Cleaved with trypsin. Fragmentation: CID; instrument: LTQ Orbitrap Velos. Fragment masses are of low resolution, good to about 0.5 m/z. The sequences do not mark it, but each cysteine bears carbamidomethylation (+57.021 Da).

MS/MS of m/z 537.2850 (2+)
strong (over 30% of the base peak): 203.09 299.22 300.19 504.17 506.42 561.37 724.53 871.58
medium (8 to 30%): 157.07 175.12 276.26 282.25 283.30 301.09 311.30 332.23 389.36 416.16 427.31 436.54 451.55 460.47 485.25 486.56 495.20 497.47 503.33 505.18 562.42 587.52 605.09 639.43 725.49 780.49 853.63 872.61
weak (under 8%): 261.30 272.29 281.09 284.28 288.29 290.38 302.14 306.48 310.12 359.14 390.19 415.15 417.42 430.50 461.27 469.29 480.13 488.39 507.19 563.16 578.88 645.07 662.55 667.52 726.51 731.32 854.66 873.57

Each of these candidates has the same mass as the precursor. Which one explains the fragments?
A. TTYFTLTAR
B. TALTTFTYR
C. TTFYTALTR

Candidate C, TTFYTALTR. Matching the b and y ions to the spectrum gives 8 for A, 4 for B and 11 for C.

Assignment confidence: secure, 99%
Peak labels: 157.07 = y1-H2O+, 175.12 = y1+ or a2+, 203.09 = b2+, 276.26 = y2+, 332.23 = b3-H2O+, 389.36 = y3+, 390.19 = y3+ isotope, 436.54 = y7++, 460.47 = y4+, 461.27 = y4+ isotope, 495.20 = b4-H2O+, 561.37 = y5+, 562.42 = y5+ isotope, 667.52 = b6-H2O+, 724.53 = y6+, 725.49 = y6+ isotope, 780.49 = b7-H2O+, 853.63 = y7-H2O+, 871.58 = y7+, 872.61 = y7+ isotope